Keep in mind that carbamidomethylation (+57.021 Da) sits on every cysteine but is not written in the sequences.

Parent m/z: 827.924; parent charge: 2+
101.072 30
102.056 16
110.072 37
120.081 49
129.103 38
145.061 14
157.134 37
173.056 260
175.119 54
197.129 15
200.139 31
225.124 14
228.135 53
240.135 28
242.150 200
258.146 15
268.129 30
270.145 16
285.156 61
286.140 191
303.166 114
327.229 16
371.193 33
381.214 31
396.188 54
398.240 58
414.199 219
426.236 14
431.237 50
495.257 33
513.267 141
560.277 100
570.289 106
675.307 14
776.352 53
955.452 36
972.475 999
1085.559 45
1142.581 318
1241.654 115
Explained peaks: y1 = 175.119, y4 = 431.237, y5 = 560.277, y6 = 675.307, y7 = 776.352, y9 = 972.475, y10 = 1085.559, y11 = 1142.581, y12 = 1241.654, b1 = 173.056, b2 = 286.140, b3 = 414.199, b4 = 513.267, b5 = 570.289, y9-NH3 = 955.452, b2-H2O = 268.129, b3-H2O = 396.188, b4-H2O = 495.257, a1 = 145.061, a2 = 258.146, int PV = 197.129, int QV-CO = 200.139, int QV = 228.135, int LQ = 242.150, int QVG = 285.156, int LQVG = 398.240, immonium Q = 101.072, immonium E = 102.056
Match: [Carbamyl]-ELQVGIPVTDEAGQR
Conf.: fairly confident, 90%
Mods: carbamylation on the N-terminus
Formula: C69H115N21O26
Cleavages seen: 11 of 14
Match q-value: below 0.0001
Protein: Sideroflexin-3 (Sfxn3, Q91V61)
Position in protein: 199-213
Neutral mass: 1653.833 Da
Order not shown by the fragments: P7-V8, A12-Q14

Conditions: organism=Mus musculus. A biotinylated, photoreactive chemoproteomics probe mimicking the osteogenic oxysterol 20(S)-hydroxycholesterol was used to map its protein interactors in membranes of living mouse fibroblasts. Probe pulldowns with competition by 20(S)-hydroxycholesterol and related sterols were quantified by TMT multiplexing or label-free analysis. Conditions of this sample: strain: NIH3T3; material: cell lysate; extract: biotinylated 20(S)-hydroxycholesterol probe pulldown. The peptides come from proteins digested with trypsin. Fragmentation | HCD.